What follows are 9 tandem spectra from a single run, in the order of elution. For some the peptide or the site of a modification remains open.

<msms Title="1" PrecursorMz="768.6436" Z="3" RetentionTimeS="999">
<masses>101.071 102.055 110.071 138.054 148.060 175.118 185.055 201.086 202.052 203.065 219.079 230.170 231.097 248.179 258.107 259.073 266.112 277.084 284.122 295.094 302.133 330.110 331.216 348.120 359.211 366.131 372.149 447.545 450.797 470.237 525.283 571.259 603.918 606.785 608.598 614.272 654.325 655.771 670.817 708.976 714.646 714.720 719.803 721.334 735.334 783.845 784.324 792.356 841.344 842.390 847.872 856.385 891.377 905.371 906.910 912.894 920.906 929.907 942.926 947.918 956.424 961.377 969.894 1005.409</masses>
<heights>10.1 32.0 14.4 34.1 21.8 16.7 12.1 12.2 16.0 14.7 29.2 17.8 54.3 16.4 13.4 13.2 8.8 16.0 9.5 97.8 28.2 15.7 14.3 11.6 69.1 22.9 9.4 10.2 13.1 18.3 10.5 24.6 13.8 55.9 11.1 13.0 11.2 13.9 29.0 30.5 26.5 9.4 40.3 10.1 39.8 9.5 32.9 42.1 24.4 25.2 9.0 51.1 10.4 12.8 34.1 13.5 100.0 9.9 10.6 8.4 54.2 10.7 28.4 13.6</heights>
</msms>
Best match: [TMT6plex]-EPS[Phospho]EERSADQENQEAM[Oxidation]E, leaning, 70% / [TMT6plex]-EPSEERS[Phospho]ADQENQEAM[Oxidation]E, doubtful, 25%
The site of the modification is ambiguous.
Fragment matches for the leading candidate:
mz,ion
920.906,b14-H3PO4^2+
295.094,y2
359.211,b1
606.785,b9-H3PO4^2+
231.097,y2-CH4SO
956.424,b15-H3PO4^2+
856.385,b13-H3PO4^2+
792.356,b12-H3PO4^2+
719.803,b10^2+
735.334,b11-H3PO4^2+
784.324,b11^2+
102.055,imm(E)
219.079,internal AM[Oxidation]
670.817,b10-H3PO4^2+
969.894,b14^2+
302.133,y3-CH4SO
841.344,b12^2+
366.131,y3
148.060,y1
470.237,b6-H3PO4^2+
230.170,cleaved tag
277.084,y2-H2O
331.216,a1
655.771,b9^2+
1005.409,b15^2+
258.107,internal QE
905.371,b13^2+
201.086,internal EA
348.120,y3-H2O
654.325,b4-H3PO4
961.377,b14-NH3^2+
525.283,b3-H3PO4
101.071,imm(Q)
372.149,internal QEN

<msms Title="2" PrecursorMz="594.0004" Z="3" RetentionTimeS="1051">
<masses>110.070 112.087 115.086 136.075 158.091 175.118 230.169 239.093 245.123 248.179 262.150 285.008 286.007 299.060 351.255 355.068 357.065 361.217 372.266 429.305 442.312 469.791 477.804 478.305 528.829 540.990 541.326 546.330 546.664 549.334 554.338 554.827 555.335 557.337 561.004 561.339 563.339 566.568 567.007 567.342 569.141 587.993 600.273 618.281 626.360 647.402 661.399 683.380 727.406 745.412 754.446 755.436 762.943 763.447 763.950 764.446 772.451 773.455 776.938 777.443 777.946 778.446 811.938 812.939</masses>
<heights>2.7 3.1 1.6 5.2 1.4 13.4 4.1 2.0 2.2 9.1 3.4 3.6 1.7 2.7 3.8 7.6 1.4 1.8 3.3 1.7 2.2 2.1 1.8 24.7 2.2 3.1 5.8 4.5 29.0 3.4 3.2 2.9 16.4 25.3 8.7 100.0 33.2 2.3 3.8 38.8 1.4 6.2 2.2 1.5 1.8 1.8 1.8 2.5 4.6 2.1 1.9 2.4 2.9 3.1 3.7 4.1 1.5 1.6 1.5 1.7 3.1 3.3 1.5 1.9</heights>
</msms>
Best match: [TMT6plex]-K[TMT6plex]RPDTS[Phospho]PVVSR, confident, 99%
Fragment matches:
mz,ion
561.339,parent-H3PO4^3+
563.339,b6-H3PO4^2+
557.337,y5
478.305,b4^2+
175.118,y1
587.993,parent-H2O^3+
727.406,y7-H3PO4
230.169,cleaved tag
262.150,y2
372.266,b2^2+
112.087,imm(R-NH3)
245.123,y2-NH3
528.829,b5^2+
469.791,b4-NH3^2+
754.446,b10-H3PO4^2+
626.360,y6-H3PO4
661.399,b8-H3PO4^2+
361.217,y3
158.091,y1-NH3

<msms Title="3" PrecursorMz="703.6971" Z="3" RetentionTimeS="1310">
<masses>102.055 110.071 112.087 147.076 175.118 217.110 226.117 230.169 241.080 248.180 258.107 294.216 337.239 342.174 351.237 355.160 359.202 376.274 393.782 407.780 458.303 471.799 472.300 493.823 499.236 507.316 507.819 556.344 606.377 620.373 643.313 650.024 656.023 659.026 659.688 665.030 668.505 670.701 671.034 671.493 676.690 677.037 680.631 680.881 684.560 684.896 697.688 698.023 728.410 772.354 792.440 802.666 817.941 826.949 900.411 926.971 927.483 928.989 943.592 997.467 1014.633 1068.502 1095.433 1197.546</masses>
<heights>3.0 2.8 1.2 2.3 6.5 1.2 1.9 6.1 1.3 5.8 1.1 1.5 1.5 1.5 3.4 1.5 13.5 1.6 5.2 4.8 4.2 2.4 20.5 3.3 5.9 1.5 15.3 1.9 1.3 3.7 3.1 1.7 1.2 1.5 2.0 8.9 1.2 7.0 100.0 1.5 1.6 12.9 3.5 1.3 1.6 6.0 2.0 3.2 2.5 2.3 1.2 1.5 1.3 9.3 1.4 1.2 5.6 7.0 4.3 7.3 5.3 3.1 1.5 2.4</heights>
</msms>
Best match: [TMT6plex]-K[TMT6plex]NLEAPQESQS[Phospho]PSR, confident, 99%
Fragment matches:
mz,ion
671.034,parent-H3PO4^3+
472.300,b4^2+
507.819,b5^2+
359.202,y3
826.949,b11-H3PO4^2+
997.467,y9-H3PO4
175.118,y1
230.169,cleaved tag
684.896,b8^2+
499.236,y9-H3PO4^2+
1014.633,b5
407.780,b3^2+
943.592,b4
620.373,b7^2+
351.237,b2^2+
698.023,parent-NH3^3+
1068.502,y10-H3PO4
643.313,y6-H3PO4
102.055,imm(E)
728.410,b9^2+
1197.546,y11-H3PO4
772.354,y7-H3PO4
697.688,parent-H2O^3+
226.117,internal PQ
556.344,b6^2+
294.216,b1^2+
355.160,internal PQE
1095.433,y9
342.174,y3-NH3
900.411,y8-H3PO4
112.087,imm(R-NH3)
792.440,b10^2+
258.107,internal QE

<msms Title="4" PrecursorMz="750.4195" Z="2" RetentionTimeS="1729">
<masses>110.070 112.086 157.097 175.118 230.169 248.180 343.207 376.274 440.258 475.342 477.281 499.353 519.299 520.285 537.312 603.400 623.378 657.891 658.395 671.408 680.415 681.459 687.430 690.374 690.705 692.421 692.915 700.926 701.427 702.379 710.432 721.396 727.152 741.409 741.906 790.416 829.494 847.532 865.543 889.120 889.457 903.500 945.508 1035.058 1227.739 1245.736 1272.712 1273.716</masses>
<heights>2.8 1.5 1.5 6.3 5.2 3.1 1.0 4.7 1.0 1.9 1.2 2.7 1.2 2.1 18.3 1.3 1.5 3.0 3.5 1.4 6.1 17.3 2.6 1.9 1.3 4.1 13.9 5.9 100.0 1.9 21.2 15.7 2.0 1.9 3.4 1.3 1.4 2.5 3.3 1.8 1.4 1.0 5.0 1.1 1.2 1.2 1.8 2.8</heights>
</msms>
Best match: [TMT6plex]-LRLS[Phospho]PSPPPAR, confident, 99%
Fragment matches:
mz,ion
701.427,parent-H3PO4^2+
537.312,y5
681.459,b4-H3PO4
721.396,y7
175.118,y1
230.169,cleaved tag
945.508,b6-H2O
741.906,parent-NH3^2+
865.543,b6-H3PO4
499.353,b2
520.285,y5-NH3
741.409,parent-H2O^2+
112.086,imm(R-NH3)
790.416,y8-H3PO4
1227.739,b10-H3PO4
343.207,y3
903.500,y9-H3PO4
440.258,y4

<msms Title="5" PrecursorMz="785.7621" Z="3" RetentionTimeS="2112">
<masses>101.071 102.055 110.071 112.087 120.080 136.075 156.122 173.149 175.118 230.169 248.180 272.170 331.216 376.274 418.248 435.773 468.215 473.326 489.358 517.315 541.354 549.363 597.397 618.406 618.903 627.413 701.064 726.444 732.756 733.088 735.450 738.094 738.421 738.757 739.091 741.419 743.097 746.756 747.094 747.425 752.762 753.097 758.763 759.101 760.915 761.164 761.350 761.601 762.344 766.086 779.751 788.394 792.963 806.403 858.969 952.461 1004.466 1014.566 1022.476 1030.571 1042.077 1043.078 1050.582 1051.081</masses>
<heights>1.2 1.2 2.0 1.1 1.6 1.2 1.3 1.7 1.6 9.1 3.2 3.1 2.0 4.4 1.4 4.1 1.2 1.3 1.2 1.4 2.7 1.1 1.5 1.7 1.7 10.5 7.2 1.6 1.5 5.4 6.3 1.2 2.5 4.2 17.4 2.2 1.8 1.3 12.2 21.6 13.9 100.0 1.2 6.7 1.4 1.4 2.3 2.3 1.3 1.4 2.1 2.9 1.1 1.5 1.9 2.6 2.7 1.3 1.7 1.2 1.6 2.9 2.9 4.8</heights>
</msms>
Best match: [TMT6plex]-TSVSS[Phospho]DTDLK[TMT6plex]LELRPR, tentative, 50% / [TMT6plex]-TSVS[Phospho]SDTDLK[TMT6plex]LELRPR, tentative, 45% / [TMT6plex]-TSVSSDT[Phospho]DLK[TMT6plex]LELRPR, doubtful, 5%
The site of the modification is ambiguous.
Fragment matches for the leading candidate:
mz,ion
753.097,parent-H3PO4^3+
627.413,y8^2+
230.169,cleaved tag
735.450,y10^2+
272.170,y2
788.394,b6-H3PO4
1004.466,b8-H3PO4
541.354,y4
779.751,parent-H2O^3+
331.216,b1
858.969,b12-H3PO4^2+
618.903,y8-NH3^2+
618.406,y8-H2O^2+
175.118,y1
726.444,y10-H2O^2+
517.315,b3
418.248,b2
102.055,imm(E)
792.963,y11^2+
112.087,imm(R-NH3)

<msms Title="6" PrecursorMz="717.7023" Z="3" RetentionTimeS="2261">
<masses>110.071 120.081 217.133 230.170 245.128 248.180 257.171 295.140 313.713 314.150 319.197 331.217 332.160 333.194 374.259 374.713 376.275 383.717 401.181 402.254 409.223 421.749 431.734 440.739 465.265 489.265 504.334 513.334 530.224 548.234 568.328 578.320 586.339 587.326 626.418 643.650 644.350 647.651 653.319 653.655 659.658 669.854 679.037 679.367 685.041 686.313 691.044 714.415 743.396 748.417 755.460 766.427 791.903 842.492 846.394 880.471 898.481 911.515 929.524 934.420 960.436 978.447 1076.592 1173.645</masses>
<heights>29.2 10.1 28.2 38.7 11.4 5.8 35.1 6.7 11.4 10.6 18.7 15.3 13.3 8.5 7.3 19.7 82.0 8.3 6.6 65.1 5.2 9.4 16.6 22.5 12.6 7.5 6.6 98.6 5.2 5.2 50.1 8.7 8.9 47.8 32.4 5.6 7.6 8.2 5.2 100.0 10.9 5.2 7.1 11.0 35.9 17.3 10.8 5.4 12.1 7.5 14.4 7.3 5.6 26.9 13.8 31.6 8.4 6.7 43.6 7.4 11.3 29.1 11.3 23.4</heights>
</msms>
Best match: [TMT6plex]-TAPS[Phospho]PTNPFSSELHK[TMT6plex], confident, 99%
Fragment matches:
mz,ion
513.334,y2
376.275,y1
402.254,b2
568.328,b4-H3PO4
587.326,y8^2+
929.524,y6
230.170,cleaved tag
685.041,parent-H3PO4^3+
257.171,y2^2+
626.418,y3
880.471,b7-H3PO4
110.071,imm(H)
978.447,b7
217.133,internal PF-CO
842.492,y5
1173.645,y8
331.217,b1
755.460,y4
846.394,b6-H2O
332.160,internal PFS
465.265,y6^2+
743.396,y11^2+
313.713,y3^2+
245.128,internal PF
1076.592,y7
960.436,b7-H2O
314.150,internal PFS-H2O
120.081,imm(F)
421.749,y5^2+
578.320,y8-H2O^2+
644.350,y9^2+
374.259,a2
766.427,b6-H3PO4
911.515,y6-H2O
548.234,internal PFSSE

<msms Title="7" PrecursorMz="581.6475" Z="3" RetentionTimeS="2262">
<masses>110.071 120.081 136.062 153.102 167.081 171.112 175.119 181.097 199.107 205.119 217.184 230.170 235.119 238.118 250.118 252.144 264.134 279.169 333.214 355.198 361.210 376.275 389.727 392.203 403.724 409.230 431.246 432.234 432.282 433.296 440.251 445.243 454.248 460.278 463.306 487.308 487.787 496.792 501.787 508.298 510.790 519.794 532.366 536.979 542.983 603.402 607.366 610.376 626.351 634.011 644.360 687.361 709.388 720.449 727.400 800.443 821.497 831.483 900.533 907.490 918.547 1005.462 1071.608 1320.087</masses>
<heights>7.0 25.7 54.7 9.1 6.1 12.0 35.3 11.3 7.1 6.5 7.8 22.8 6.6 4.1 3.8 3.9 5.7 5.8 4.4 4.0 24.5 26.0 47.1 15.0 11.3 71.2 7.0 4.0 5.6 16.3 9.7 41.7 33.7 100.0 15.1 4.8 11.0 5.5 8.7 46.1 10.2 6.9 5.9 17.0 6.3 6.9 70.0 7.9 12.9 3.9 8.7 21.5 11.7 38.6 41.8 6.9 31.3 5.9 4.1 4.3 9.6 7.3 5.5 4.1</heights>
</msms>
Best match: [TMT6plex]-MVPST[Phospho]PTLVVPHR, fairly confident, 90% / [TMT6plex]-MVPS[Phospho]TPTLVVPHR, doubtful, 10%
The site of the modification is ambiguous.
Fragment matches for the leading candidate:
mz,ion
460.278,b2
409.230,y3
607.366,y5
508.298,y4
727.400,b5-H3PO4
720.449,y6
175.119,y1
821.497,y7
361.210,b1
230.170,cleaved tag
392.203,y3-NH3
626.351,b4-H2O
171.112,internal PT-CO
181.097,internal PT-H2O
918.547,y8
644.360,b4
1005.462,b7-H2O
199.107,internal PT
110.071,imm(H)
235.119,internal PH
205.119,y3^2+
432.282,a2
333.214,a1
900.533,y8-H2O

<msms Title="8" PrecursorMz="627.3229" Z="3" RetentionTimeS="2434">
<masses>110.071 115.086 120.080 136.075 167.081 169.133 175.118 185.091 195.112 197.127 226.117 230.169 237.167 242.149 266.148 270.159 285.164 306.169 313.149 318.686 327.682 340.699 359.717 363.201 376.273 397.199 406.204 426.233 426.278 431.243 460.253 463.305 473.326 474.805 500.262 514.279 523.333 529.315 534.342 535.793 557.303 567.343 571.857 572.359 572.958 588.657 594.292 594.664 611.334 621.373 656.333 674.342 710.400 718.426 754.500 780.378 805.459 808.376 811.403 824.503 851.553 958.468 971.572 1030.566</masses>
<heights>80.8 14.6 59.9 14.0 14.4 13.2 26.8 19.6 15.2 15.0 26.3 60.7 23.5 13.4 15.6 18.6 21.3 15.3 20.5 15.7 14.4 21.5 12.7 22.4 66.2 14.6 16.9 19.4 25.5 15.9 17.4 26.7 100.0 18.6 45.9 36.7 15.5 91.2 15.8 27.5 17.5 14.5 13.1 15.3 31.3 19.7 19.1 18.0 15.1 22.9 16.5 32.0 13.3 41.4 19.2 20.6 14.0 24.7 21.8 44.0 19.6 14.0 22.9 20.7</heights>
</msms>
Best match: [TMT6plex]-IADVPVFHS[Phospho]STLER, tentative, 55% / [TMT6plex]-IADVPVFHSS[Phospho]TLER, doubtful, 25% / [TMT6plex]-IADVPVFHSST[Phospho]LER, doubtful, 10%
The site of the modification is ambiguous.
Fragment matches for the leading candidate:
mz,ion
529.315,b3
110.071,imm(H)
230.169,cleaved tag
120.080,imm(F)
824.503,b6
674.342,y6-H3PO4
175.118,y1
971.572,b7
811.403,y7-H3PO4
594.664,parent-H3PO4^3+
406.204,y7-H3PO4^2+
958.468,y8-H3PO4

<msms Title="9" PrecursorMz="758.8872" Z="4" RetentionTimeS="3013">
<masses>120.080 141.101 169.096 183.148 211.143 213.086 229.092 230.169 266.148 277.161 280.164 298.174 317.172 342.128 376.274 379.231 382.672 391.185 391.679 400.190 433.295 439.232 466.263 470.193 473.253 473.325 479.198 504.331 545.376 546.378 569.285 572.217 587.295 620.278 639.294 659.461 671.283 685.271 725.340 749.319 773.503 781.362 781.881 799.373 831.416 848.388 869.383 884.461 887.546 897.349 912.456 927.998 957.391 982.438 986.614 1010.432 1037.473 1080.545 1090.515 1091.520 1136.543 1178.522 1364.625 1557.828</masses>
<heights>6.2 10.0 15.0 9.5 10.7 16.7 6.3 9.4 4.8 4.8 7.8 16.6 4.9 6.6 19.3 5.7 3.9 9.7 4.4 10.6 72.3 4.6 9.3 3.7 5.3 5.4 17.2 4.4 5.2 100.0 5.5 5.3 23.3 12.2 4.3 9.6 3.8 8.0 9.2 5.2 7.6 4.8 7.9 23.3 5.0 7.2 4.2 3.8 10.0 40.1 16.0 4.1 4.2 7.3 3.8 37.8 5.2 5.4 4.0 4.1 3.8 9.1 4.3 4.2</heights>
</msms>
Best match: [TMT6plex]-SSS[Phospho]NPDIPAPLSPEDTEVNNILGK[TMT6plex], tentative, 45% / [TMT6plex]-SS[Phospho]SNPDIPAPLSPEDTEVNNILGK[TMT6plex], tentative, 40% / [TMT6plex]-S[Phospho]SSNPDIPAPLSPEDTEVNNILGK[TMT6plex], doubtful, 10%
The site of the modification is ambiguous.
Fragment matches for the leading candidate:
mz,ion
546.378,y3
433.295,y2
897.349,b6
1010.432,b7
587.295,b4-H3PO4
799.373,b6-H3PO4
376.274,y1
213.086,internal PD
298.174,internal PLS
912.456,b7-H3PO4
169.096,internal PA
211.143,internal IP
887.546,y6
141.101,internal PA-CO
659.461,y4
183.148,internal IP-CO
230.169,cleaved tag
466.263,internal PAPLS
1178.522,b9
685.271,b4
280.164,internal PLS-H2O
773.503,y5
982.438,a7
342.128,internal PED
229.092,internal NN
379.231,internal IPAP
1080.545,b9-H3PO4
572.217,internal PEDTE
473.253,b3-H3PO4
266.148,internal PAP
639.294,internal PLSPED
1557.828,y12
927.998,y15^2+
671.283,internal PEDTEV
986.614,y7

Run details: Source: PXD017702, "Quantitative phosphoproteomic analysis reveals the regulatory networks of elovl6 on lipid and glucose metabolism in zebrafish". The sample material stems from Danio rerio. Sample details: material: liver; extract: IMAC phosphopeptide enrichment; tmt mix: wild type and elovl6 knockout livers. Cleaved with trypsin. The instrument in this experiment was Q Exactive Plus; ions were fragmented by HCD.